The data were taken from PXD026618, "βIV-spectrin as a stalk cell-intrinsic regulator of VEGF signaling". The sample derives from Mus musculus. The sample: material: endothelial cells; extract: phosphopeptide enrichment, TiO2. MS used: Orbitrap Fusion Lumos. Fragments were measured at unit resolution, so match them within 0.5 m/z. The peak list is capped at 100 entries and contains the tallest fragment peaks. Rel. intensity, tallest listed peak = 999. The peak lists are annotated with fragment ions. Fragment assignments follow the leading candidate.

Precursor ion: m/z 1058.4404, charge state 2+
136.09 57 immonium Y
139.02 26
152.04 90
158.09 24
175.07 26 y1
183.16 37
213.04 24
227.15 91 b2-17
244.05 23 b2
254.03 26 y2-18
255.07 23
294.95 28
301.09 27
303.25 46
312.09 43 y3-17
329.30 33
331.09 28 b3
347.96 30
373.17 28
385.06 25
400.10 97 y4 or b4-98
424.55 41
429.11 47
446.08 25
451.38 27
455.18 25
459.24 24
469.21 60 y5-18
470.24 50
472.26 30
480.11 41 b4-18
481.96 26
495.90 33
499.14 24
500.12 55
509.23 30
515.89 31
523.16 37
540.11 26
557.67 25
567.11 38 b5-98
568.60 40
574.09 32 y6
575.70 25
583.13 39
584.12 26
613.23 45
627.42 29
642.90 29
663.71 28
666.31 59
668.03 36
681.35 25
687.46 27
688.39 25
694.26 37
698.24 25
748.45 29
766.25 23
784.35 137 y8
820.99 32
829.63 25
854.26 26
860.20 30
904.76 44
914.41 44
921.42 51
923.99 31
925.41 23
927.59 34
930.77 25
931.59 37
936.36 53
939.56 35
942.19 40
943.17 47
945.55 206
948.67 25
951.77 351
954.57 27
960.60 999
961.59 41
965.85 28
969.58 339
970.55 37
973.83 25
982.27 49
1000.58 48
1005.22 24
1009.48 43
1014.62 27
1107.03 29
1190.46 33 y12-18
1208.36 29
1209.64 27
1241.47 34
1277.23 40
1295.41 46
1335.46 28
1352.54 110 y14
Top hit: SRSS(+79.97)S(+79.97)VGSSSSYPISSAGPR, probability 35%; or SRS(+79.97)S(+79.97)SVGSSSSYPISSAGPR, probability 25%; or SRS(+79.97)SS(+79.97)VGSSSSYPISSAGPR, probability 5%
Same sequence; the site is what is uncertain.
Precursor neutral mass: 2114.866 Da